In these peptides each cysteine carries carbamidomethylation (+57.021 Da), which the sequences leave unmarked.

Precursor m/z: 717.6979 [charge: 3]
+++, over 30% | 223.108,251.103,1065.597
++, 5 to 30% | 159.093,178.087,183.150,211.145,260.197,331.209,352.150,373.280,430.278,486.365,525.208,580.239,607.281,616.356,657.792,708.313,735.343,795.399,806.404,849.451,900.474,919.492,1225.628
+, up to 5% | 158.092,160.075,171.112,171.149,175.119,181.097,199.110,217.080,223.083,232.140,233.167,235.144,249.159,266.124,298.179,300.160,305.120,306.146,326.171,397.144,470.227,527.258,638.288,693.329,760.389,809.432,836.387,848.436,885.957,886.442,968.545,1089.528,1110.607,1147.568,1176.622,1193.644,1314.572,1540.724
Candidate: SYTPISGDHQPGYFDLLIK
How sure: secure
Monoisotopic mass: 2150.0684 Da
Backbone bonds with an ion: 8 of 18
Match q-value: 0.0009
From protein: NADH-cytochrome b5 reductase (BJF96_g1650, A0A2J8FCR7)
Protein's organism: Verticillium dahliae
Measured neutral mass: 2150.072 Da
Residues the ladder does not order: S1-Y2, P4-I5, S6-Q10, G12-D15, I18-K19
Marked peaks: 223.11 a2; 1065.60 y9; 251.10 b2; 183.15 int PI-CO; 260.20 y2; 607.28 int PISGDH; 211.15 int PI; 486.37 y4; 580.24 int PGYFD; 352.15 b3; 373.28 y3; 795.40 y14^2; 900.47 y16^2; 266.12 int HQ; 171.11 int TP-CO; 1176.62 y10-NH3; 968.55 y8; 397.14 int SGDH; 298.18 int PIS; 181.10 int TP-H2O; 693.33 int PGYFDL; 470.23 int PISGD; 199.11 int TP

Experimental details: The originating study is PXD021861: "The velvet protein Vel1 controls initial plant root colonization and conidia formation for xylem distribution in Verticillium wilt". This sample is of Verticillium dahliae JR2 origin. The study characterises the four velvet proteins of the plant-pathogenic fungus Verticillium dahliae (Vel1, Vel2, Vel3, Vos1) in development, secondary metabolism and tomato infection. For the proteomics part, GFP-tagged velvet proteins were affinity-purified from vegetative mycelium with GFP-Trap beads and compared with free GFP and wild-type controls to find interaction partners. Protease used: trypsin. Acquisition was done on Q Exactive HF. Where isotope peaks gave a fragment's charge, it was converted to its singly charged m/z.